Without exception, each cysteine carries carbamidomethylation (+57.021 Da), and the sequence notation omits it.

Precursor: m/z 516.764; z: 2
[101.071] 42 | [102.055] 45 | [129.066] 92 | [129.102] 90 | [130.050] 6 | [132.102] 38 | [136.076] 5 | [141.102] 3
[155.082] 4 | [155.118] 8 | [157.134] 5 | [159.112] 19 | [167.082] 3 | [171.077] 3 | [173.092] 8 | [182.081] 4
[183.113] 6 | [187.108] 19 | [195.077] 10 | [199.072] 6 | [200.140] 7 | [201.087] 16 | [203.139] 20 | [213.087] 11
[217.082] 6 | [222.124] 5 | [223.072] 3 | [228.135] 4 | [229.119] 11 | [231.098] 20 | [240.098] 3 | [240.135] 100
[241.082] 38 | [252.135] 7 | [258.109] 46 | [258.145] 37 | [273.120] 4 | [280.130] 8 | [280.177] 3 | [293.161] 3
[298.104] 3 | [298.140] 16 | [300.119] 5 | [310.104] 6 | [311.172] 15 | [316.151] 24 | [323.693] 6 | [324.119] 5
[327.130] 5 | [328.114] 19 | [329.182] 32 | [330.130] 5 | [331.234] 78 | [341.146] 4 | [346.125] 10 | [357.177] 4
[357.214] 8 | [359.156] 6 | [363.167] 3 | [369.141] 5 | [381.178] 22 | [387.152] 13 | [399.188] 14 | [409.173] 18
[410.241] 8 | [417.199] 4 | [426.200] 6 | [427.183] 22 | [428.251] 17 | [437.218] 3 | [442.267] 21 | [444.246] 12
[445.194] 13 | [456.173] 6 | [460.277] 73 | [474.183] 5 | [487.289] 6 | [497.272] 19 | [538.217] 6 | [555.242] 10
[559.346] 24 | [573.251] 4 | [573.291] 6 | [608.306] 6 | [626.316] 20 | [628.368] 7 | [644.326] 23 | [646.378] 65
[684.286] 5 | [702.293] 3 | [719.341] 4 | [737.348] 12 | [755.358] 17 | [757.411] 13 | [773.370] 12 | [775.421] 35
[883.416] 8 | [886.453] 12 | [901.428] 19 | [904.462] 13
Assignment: GAEESVEKAL, firm
Modified residues: none
Monoisotopic mass: 1031.5135 Da
Explained intensity: 69%
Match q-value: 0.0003
Species: Caenorhabditis elegans
Matched peaks:
a2	101.07
imm. E	102.06
b2	129.07
y1	132.10
internal SV-CO	159.11
internal AE-CO	173.09
internal SV	187.11
internal ES-H2O	199.07
internal KA	200.14
internal AE	201.09
y2	203.14
internal ES	217.08
internal VE	229.12
b3-H2O	240.10
internal EK-H2O	240.14
b3	258.11
internal EK	258.15
y5^2	280.18
internal ESV-H2O	298.14
internal EKA-H2O	311.17
internal ESV	316.15
y6^2	323.69
internal EES-H2O	328.11
internal EKA	329.18
internal AEE	330.13
y3	331.23
internal EES	346.13
internal VEK	357.21
a4	359.16
b4-H2O	369.14
b4	387.15
internal VEKA	428.25
y4-H2O	442.27
internal SVEK	444.25
internal EESV	445.19
b5-H2O	456.17
y4	460.28
b5	474.18
b6-H2O	555.24
y5	559.35
b6	573.25
y6-H2O	628.37
y6	646.38
b7-H2O	684.29
b7	702.29
y7-H2O	757.41
y7	775.42
b9-H2O	883.42
y8-H2O	886.45
b9	901.43
y8	904.46

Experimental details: In terms of species, the sample is from Caenorhabditis elegans. Conditions of this sample: strain: syp-4::ha(ie29); gfp::cosa-1(meIs8); genotype: HA-tagged SYP-4, GFP-tagged COSA-1; material: meiotic nuclei from germline; time: young adult (48 hours after L1); medium: peptone-enriched nematode growth medium with E. coli OP50; treatment: bait: anti-HA antibody (SYP-4::HA); extract: anti-HA immunoprecipitation, in-gel digestion. For digestion, chymotrypsin was used.